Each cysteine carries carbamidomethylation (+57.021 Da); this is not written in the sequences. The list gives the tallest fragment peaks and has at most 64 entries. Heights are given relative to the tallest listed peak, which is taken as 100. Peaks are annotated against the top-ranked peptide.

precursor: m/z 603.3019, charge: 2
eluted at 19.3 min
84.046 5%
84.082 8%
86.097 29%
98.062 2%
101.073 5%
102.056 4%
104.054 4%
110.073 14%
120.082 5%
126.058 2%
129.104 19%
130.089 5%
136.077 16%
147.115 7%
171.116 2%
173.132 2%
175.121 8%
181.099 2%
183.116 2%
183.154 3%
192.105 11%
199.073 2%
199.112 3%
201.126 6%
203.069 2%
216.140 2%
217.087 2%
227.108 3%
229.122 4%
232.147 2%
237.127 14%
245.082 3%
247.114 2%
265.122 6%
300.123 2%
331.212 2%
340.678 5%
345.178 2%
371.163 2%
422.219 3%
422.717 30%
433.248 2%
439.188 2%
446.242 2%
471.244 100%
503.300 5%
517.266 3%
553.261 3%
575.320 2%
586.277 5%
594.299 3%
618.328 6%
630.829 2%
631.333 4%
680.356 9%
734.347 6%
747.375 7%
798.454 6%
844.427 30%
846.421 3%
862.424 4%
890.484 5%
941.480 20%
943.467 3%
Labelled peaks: 175.12 = y1; 503.30 = y4; 618.33 = y5; 747.38 = y6; 844.43 = y7; 422.72 = y7(2+); 941.48 = y8; 471.24 = y8(2+); 265.12 = b2; 247.11 = b2-H2O; 237.13 = a2; 594.30 = prec-H2O(2+); 171.12 = internal TP-CO; 181.10 = internal TP-H2O; 199.11 = internal TP; 201.13 = internal DL-CO; 217.09 = internal ED-CO; 227.11 = internal PE; 229.12 = internal DL; 245.08 = internal ED; 439.19 = internal PPED; 84.05 = E-H2O immonium; 86.10 = L/I immonium; 101.07 = Q immonium; 102.06 = E immonium; 136.08 = Y immonium
Matches:
  YTPPEDLQSR (confident, 99%)
Error: +13.9 ppm
Share of listed intensity explained: 66%
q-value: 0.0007
Observed mass: 1204.589 Da
Termini: one end was not made by the enzyme

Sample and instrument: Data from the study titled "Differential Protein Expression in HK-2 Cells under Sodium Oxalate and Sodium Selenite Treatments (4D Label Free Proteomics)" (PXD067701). The specimen is from Homo sapiens. Recorded for this sample: strain: HK-2; material: cells. Enzyme: trypsin. Setup: Q Exactive, HCD.